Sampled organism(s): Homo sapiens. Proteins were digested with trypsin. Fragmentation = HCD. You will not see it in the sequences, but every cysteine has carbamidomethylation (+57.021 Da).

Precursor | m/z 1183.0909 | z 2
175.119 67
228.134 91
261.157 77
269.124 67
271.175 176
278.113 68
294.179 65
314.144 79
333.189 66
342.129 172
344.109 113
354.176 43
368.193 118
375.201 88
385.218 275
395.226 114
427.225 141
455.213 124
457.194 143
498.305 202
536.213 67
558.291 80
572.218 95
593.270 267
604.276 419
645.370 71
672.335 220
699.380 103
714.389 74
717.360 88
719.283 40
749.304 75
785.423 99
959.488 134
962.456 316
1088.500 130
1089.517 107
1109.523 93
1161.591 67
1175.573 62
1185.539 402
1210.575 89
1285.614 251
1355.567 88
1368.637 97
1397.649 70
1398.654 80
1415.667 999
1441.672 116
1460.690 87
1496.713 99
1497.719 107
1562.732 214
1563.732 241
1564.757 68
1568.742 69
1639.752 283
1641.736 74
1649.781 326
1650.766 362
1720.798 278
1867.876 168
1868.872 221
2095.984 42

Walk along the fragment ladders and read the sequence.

The precursor ion (m/z 1183.0909, charge 2+) has a neutral mass of 2364.167 Da.

Stepping through the y ions from the C-terminus, beginning from water plus a proton (19.018):
y2 294.179: +275.161 = a gap that could be F + K
y3 395.226: +101.047 = T
y4 558.291: +163.065 = Y
y5 672.335: +114.044 = N
y6 785.423: +113.088 = L/I
y8 959.488: +174.065 = tentatively S + S
y ion 1415.667: +456.179 = a gap of unknown composition
y ion 1562.732: +147.065 = F
y ion 1649.781: +87.049 = S
y ion 1720.798: +71.017 = A
y ion 1867.876: +147.078 = F
Last y ion to whole peptide (MH+): 497.30 = a gap of unknown composition

In the b series, reading runs from the N-terminus and begins at a proton (1.007):
b ion 271.175: +270.168 = a gap of unknown composition
b ion 385.218: +114.043 = N
b ion 498.305: +113.087 = L/I
b ion 645.370: +147.065 = F

Together the steps give [270.168]NLFASF[456.179][174.065]LNYT[275.161], with each open stretch written as its mass. Any L could be I.

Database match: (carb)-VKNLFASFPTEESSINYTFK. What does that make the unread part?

Gap 270.168 -> (carb)-VK (270.169)
Gap 456.179 -> PTEE (456.186)
Gap 174.065 -> SS (174.064)
Gap 275.161 -> FK (275.163)
The whole peptide comes to 2364.164 Da, against 2364.167 measured.

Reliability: 98%
Marked peaks:
* 228.134 = int. NL
* 261.157 = int. LF
* 271.175 = b(2)
* 278.113 = int. NY
* 294.179 = y(2)
* 368.193 = b(3)-NH3
* 375.201 = int. NLF
* 385.218 = b(3)
* 395.226 = y(3)
* 457.194 = int. PTEE
* 498.305 = b(4)
* 558.291 = y(4)
* 645.370 = b(5)
* 672.335 = y(5)
* 699.380 = b(6)-NH3
* 785.423 = y(6)
* 959.488 = y(8)
* 1397.649 = y(12)-H2O
* 1398.654 = y(12)-NH3
* 1415.667 = y(12)
* 1562.732 = y(13)
* 1563.732 = b(14)-NH3
* 1649.781 = y(14)
* 1720.798 = y(15)
* 1867.876 = y(16)
* 1868.872 = y(16) iso1